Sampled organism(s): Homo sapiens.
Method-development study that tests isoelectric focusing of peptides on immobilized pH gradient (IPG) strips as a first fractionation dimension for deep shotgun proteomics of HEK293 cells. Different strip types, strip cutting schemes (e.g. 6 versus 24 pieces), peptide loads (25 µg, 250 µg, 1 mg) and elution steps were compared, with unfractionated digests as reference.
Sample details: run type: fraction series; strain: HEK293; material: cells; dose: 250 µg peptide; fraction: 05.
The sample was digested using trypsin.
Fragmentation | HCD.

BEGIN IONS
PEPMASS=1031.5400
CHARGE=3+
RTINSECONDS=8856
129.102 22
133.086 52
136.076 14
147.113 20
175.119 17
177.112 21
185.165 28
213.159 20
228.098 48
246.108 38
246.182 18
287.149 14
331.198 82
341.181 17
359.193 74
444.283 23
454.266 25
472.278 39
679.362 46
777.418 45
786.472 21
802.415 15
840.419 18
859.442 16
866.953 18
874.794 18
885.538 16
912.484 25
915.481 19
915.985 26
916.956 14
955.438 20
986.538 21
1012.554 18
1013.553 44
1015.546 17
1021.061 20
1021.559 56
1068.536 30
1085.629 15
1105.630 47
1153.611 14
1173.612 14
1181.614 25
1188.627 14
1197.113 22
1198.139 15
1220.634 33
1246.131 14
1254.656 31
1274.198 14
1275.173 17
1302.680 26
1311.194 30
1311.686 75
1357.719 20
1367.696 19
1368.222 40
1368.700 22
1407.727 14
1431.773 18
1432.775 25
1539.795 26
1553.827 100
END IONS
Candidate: STGLILDSGATHTTAIPVHDGYVLQ(deam)QGIVK
Match probability: 55%
Other candidates: STGLILDSGATHTTAIPVHDGYVLQQ(deam)GIVK, probability 45%
Species: Homo sapiens
Matched peaks, taking the likeliest candidate: 129.102 -> y1-H2O; 136.076 -> immonium Y; 147.113 -> y1; 185.165 -> internal VL-CO; 213.159 -> internal VL; 228.098 -> b3-H2O; 246.108 -> b3; 246.182 -> y2; 331.198 -> a4; 341.181 -> b4-H2O; 359.193 -> b4; 444.283 -> a5; 454.266 -> b5-H2O; 472.278 -> b5; 679.362 -> y12++; 777.418 -> y14++; 786.472 -> y7; 885.538 -> y8; 915.481 -> b10; 1105.630 -> y10; 1153.611 -> y22++; 1188.627 -> y23-NH3++; 1197.113 -> y23++; 1220.634 -> y11; 1246.131 -> y24-NH3++; 1254.656 -> b13; 1275.173 -> b25++; 1302.680 -> y25-NH3++; 1311.194 -> y25++; 1311.686 -> y25++ isotope; 1357.719 -> y12; 1367.696 -> b27++; 1539.795 -> b16; 1553.827 -> y14